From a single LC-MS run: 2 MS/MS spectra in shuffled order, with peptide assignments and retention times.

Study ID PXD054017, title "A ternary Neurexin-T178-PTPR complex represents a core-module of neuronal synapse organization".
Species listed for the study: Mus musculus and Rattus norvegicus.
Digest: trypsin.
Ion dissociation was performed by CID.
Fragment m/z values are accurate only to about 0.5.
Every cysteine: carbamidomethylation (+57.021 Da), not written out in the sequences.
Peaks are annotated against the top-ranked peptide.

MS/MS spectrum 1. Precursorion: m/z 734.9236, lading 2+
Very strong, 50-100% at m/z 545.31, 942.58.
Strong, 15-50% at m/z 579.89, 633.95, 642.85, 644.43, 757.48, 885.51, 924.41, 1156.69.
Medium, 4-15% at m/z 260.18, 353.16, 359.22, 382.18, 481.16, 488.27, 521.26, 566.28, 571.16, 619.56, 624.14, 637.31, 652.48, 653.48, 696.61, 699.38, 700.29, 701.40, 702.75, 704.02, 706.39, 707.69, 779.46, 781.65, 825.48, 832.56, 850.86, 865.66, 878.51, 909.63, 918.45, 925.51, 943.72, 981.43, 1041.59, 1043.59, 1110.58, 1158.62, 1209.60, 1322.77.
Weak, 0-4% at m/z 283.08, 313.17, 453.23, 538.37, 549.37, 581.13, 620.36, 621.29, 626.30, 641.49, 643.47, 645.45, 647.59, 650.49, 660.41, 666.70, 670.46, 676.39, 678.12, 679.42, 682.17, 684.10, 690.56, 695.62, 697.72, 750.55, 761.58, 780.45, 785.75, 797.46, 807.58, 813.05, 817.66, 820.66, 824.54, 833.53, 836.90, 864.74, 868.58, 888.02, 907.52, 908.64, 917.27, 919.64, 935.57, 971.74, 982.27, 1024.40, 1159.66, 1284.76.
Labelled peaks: y2 = 260.18 | b3 = 313.17 | y3 = 359.22 | y4 = 488.27 | y5 = 545.31 | b6-H2O = 566.28 | y12-H2O^2 = 633.95 | y12^2 = 642.85 | y6 = 644.43 | y6 M+1 = 645.45 | y7 = 757.48 | a8 = 797.46 | b8 = 825.48 | y8 = 885.51 | b9-NH3 = 907.52 | b9 = 924.41 | y9 = 942.58 | y9 M+1 = 943.72 | b10 = 981.43 | b10 M+1 = 982.27 | y10 = 1041.59 | b11 = 1110.58 | y11 = 1156.69 | b12 = 1209.60 | y12 = 1284.76 | b13 = 1322.77
Best candidate: ALQS(+27.99)VGQIVGEVLK 0.90
Elution time: 71.8 minutes

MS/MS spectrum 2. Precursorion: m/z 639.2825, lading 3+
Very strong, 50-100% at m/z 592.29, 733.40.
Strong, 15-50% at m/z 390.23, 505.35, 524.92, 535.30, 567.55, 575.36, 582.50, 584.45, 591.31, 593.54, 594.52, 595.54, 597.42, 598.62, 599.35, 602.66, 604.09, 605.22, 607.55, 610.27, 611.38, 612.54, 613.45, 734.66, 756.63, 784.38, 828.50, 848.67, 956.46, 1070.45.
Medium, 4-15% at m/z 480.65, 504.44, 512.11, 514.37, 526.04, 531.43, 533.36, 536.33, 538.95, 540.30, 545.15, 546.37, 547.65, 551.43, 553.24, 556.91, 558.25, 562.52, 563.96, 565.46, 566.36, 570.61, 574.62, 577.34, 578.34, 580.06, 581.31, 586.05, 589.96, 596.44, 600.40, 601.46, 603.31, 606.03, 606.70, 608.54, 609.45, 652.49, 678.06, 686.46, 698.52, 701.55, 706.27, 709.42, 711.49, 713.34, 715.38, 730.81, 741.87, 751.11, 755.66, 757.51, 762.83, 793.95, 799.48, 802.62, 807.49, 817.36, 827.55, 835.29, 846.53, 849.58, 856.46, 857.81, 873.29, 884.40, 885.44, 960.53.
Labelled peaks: y3 = 390.23 | y4 = 505.35 | y10^2 = 545.15 | b11^2 = 592.29 | b6 = 713.34 | y6-H2O = 715.38 | y6 = 733.40 | b15^2 = 807.49 | y7-H2O or b7 = 828.50 | y7 = 846.53 | b8 = 885.44 | b9 = 956.46 | y8 = 960.53 | b10 = 1070.45
Best candidate: PNDQEEDGANIDLDSQR 0.99
Elution time: 36.4 minutes